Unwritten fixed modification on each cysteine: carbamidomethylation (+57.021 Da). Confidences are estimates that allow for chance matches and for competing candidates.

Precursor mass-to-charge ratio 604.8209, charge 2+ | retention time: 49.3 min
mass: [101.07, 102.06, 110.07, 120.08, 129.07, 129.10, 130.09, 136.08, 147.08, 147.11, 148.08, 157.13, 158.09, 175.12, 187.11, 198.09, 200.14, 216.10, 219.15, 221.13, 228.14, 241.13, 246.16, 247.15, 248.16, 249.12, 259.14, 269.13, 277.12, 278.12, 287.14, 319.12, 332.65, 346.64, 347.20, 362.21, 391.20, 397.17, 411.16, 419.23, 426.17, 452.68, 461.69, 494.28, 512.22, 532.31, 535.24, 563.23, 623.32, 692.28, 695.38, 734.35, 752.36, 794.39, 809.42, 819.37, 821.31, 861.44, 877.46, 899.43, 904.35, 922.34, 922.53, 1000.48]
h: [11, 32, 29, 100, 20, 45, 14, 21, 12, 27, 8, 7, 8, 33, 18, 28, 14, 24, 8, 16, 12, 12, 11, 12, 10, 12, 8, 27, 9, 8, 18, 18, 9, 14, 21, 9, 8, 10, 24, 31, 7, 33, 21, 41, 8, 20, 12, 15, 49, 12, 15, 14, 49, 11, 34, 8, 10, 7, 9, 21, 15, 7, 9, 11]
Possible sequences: {"AGSAINYIGNTK": 0.99}
Chemical formula: C52H85N15O18; Share of listed intensity explained: 31%; Observed mass: 1207.627 Da
Peak labels:
m/z 147.11: y1
m/z 248.16: y2
m/z 362.21: y3
m/z 419.23: y4
m/z 532.31: y5
m/z 695.38: y6
m/z 809.42: y7
m/z 129.07: b2
m/z 216.10: b3
m/z 287.14: b4
m/z 129.10: y1-H2O
m/z 130.09: y1-NH3
m/z 198.09: b3-H2O
m/z 269.13: b4-H2O
m/z 101.07: a2
m/z 259.14: a4
m/z 391.20: int. INY
m/z 136.08: Imm-Y

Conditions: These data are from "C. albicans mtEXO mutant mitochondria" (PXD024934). The sample was sourced from Candida albicans. Digestion of the proteins employed trypsin. Setup: LTQ Orbitrap Elite, HCD.